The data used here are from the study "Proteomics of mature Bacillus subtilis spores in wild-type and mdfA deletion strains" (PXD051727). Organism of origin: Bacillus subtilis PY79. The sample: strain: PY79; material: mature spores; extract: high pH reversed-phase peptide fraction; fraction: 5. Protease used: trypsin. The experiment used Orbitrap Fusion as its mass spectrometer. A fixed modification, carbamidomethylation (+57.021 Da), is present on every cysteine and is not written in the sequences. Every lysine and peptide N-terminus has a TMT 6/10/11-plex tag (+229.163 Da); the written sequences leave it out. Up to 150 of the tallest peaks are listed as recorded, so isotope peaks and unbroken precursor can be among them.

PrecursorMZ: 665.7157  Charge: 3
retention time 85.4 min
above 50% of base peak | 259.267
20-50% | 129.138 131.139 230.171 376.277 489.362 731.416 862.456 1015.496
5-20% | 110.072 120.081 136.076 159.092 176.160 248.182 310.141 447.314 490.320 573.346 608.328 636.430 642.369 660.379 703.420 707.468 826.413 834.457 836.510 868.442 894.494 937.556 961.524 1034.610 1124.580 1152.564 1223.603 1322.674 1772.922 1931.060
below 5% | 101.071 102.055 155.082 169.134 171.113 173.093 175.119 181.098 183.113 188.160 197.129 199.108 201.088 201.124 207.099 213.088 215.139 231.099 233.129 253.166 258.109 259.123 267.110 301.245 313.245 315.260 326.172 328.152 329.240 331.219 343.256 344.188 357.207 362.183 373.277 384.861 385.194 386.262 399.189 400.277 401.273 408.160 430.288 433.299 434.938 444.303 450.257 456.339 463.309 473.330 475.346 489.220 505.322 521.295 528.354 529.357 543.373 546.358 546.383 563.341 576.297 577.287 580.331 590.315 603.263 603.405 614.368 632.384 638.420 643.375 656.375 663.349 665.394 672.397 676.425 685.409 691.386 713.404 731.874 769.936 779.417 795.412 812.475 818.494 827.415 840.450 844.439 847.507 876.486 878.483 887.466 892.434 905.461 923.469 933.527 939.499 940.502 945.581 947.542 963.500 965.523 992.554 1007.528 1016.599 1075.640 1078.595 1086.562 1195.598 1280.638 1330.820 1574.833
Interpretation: TIESAMVPTEAFLK
Match probability: 99%
Chemical formula: C85[13C]8H153N17[15N]2O26S; Mass error: +4.4 ppm; Bond coverage: 13 of 13; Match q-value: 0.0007; Taxon: Bacillus subtilis; Measured neutral mass: 1994.125 Da; Stretches of unproven order: none
Assignments:
  102.055 imm. E
  120.081 imm. F
  129.138 reporter ion
  131.139 reporter ion
  230.171 tag ion
  310.141 int. PTE-H2O
  328.152 int. PTE
  331.219 b1
  376.277 y1
  399.189 int. PTEA
  444.303 b2
  489.362 y2
  573.346 b3
  632.384 a4
  636.430 y3
  642.369 b4-H2O
  643.375 b4-H2O isotope
  660.379 b4
  703.420 a5
  707.468 y4
  713.404 b5-H2O
  731.416 b5
  818.494 y5-H2O
  834.457 a6
  836.510 y5
  844.439 b6-H2O
  862.456 b6
  933.527 a7
  937.556 y6
  961.524 b7
  1016.599 y7-H2O
  1034.610 y7